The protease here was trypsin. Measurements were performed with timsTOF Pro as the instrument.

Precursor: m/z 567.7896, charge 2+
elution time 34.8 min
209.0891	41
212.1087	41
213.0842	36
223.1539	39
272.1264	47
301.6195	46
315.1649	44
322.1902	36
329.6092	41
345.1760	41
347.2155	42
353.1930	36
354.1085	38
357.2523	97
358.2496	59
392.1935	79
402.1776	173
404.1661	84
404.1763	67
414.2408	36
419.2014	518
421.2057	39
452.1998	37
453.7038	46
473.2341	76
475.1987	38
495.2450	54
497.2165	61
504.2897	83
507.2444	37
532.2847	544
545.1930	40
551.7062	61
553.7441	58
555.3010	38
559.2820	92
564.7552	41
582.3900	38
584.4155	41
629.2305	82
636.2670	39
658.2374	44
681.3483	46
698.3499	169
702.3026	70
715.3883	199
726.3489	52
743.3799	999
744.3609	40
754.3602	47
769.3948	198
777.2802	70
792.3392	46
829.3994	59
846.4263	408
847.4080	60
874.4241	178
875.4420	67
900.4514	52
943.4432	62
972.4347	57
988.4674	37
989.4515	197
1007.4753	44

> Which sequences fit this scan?
RFDLPNMNK
Confidence: fairly confident, 90%

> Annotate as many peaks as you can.
743.3799 b6, 532.2847 b4, 419.2014 b3, 846.4263 a7, 715.3883 a6, 874.4241 b7, 402.1776 b3-NH3, 504.2897 a4, 392.1935 y3, 473.2341 internal FDLP, 726.3489 b6-NH3, 988.4674 b8

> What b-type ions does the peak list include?
b3, b4, b6, b7 and b8.

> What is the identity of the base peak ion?
m/z 743.3799: b6, the first 6 residues (RFDLPN), charge 1+.

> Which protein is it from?
Low-density lipoprotein receptor-related protein 2-like isoform X2 (LOC113072713, A0A6P6MYQ4, Carassius auratus), residues 887 to 895; it is shared, with other genes numbering 10.